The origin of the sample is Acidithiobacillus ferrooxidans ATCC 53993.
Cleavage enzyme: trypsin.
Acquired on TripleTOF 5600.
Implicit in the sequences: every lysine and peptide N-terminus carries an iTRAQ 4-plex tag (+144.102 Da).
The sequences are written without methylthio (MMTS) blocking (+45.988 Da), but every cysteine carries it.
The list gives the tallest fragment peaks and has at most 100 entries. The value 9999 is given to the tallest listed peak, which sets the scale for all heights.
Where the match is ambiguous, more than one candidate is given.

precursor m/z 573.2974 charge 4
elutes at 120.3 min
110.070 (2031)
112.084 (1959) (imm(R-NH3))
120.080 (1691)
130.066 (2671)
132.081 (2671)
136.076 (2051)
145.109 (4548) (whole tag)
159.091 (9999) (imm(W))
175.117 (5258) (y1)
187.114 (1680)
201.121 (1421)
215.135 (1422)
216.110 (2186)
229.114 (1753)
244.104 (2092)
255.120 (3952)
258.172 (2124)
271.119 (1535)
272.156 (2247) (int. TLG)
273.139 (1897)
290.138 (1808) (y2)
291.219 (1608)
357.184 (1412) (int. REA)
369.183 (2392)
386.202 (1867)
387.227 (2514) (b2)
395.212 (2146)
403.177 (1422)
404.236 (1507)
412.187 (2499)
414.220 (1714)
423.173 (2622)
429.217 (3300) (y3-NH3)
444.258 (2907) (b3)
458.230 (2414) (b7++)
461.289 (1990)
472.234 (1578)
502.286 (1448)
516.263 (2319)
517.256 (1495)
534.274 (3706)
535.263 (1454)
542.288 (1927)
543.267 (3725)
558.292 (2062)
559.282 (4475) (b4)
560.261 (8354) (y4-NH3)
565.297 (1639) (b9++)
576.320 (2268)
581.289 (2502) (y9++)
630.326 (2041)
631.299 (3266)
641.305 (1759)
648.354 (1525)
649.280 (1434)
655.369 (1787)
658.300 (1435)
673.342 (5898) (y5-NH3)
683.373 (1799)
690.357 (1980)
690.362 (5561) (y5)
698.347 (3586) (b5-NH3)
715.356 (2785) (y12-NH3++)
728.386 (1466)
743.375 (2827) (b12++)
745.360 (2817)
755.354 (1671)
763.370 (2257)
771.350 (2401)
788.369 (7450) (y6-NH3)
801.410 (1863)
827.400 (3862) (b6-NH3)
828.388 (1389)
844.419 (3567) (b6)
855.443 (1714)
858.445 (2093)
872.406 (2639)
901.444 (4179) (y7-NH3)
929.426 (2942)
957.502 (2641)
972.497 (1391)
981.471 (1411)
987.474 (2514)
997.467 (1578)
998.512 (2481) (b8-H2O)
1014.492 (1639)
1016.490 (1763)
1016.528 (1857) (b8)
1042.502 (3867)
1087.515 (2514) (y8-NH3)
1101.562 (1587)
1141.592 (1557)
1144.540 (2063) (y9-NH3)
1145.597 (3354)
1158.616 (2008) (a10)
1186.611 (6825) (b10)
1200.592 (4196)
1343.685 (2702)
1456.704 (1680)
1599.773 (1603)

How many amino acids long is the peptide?
18 residues.

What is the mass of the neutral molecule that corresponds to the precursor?
The m/z less the proton mass (1.00728), all multiplied by 4, is 2289.160 Da.

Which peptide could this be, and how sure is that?
* LEGDREATLGWIDIMRDR | 0.99

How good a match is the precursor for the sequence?
theoretical_mz=573.2987; error=-2.3 ppm.